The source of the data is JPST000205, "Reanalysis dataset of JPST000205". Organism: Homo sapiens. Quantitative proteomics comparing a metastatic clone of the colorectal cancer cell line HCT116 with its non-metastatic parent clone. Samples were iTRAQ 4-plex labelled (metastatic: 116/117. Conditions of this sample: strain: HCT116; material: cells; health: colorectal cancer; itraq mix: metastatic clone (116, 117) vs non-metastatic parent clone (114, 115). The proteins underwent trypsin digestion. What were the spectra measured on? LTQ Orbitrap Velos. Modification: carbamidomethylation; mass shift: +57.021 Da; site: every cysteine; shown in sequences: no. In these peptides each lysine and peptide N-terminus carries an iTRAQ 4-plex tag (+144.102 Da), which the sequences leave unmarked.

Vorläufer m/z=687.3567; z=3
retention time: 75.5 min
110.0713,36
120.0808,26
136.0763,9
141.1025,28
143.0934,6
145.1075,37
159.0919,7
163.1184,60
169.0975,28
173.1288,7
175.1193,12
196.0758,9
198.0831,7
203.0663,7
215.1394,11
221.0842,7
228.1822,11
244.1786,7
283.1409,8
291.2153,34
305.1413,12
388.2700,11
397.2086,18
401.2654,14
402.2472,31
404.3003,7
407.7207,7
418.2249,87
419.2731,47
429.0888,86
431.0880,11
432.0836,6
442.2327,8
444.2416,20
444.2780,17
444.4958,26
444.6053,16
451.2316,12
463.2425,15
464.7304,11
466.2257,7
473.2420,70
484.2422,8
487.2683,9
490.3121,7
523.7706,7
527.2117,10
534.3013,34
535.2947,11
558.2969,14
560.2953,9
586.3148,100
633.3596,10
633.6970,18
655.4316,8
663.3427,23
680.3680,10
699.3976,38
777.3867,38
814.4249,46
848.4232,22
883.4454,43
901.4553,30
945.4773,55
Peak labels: 141.10 int(PA-CO), 169.10 int(PA), 203.07 int(DS), 215.14 int(LT), 283.14 int(PAN), 291.22 y1, 305.14 b1, 397.21 int(PALD), 401.27 y2-H2O, 402.25 y2-NH3, 418.22 b2, 419.27 y2, 464.73 y7-NH3++, 473.24 y7++, 484.24 int(PALDS), 523.77 y8++, 527.21 int(PANED), 534.30 y3, 586.31 b4, 663.34 y4, 699.40 b5, 777.39 y5, 814.42 b6, 848.42 y6, 883.45 b7-H2O, 901.46 b7, 945.48 y7
Rank 1: CIPALDSLTPANEDQK - 99%
Mods: only the fixed ones
Calculated mass: 2059.0499 Da
Precursor mass error: -0.8 ppm
Share of listed intensity explained: 60%
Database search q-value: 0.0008
Source protein: 60 kDa heat shock protein, mitochondrial (HSPD1, P10809)
Residues: 447-462
Neutral mass: 2059.048 Da